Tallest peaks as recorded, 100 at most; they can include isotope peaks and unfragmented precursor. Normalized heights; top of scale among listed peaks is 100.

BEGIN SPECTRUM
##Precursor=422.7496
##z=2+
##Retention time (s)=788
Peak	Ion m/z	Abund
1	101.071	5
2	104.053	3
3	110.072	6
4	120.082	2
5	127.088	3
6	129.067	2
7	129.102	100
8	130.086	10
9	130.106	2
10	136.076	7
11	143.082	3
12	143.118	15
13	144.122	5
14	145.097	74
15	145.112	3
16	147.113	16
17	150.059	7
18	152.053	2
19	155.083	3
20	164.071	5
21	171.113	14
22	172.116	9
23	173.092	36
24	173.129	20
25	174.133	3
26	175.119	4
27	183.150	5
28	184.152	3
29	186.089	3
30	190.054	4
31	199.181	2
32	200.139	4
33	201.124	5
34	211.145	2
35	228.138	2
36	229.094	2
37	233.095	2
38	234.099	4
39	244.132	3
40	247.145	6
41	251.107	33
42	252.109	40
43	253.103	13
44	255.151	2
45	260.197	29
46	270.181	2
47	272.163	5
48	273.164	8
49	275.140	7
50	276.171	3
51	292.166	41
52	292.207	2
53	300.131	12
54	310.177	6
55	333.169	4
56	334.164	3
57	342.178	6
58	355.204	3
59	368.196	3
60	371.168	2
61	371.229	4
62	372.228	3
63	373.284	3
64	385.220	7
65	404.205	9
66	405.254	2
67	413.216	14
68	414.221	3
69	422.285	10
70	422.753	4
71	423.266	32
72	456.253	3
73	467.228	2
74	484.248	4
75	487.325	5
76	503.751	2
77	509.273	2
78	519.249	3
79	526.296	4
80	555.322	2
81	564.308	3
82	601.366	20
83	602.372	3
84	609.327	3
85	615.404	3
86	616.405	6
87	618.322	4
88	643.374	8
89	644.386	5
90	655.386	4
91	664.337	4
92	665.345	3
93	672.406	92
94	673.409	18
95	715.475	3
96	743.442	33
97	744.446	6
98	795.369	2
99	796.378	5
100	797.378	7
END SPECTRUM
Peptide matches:
1. TAANNILK	near certain
PTMs: none; Calculated monoisotopic mass: 843.4814 Da; Mass error: +3.8 ppm; Matched intensity: 50%; Backbone bonds with an ion: 7 of 7; From protein: UDP-N-acetylglucosamine 2-epimerase (wecB, Q6LZC4); Residues: 148-155; Organism: Methanococcus maripaludis; Observed mass: 843.485 Da; Order not shown by the fragments: none
Interpreted peaks: 129.102 y1-H2O, 130.086 y1-NH3, 130.106 y1-H2O isotope, 145.097 a2, 147.113 y1, 155.083 b2-H2O, 173.092 b2, 244.132 b3, 260.197 y2, 300.131 int ANN, 342.178 int NNI, 371.168 int AANN, 372.228 y7++, 373.284 y3, 413.216 int ANNI, 414.221 int ANNI isotope, 487.325 y4, 601.366 y5, 602.372 y5 isotope, 672.406 y6, 673.409 y6 isotope, 743.442 y7, 744.446 y7 isotope

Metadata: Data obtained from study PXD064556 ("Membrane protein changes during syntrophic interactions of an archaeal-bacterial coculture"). Organisms in this study: Nitratidesulfovibrio vulgaris str. Hildenborough and Methanococcus maripaludis S2. Recorded for this sample: treatment: monoculture; material: whole cells; medium: CCMA medium, anaerobic, 37 °C; time: stationary phase. Cleaved with trypsin. Instrument = Orbitrap Exploris 480; fragmentation = HCD.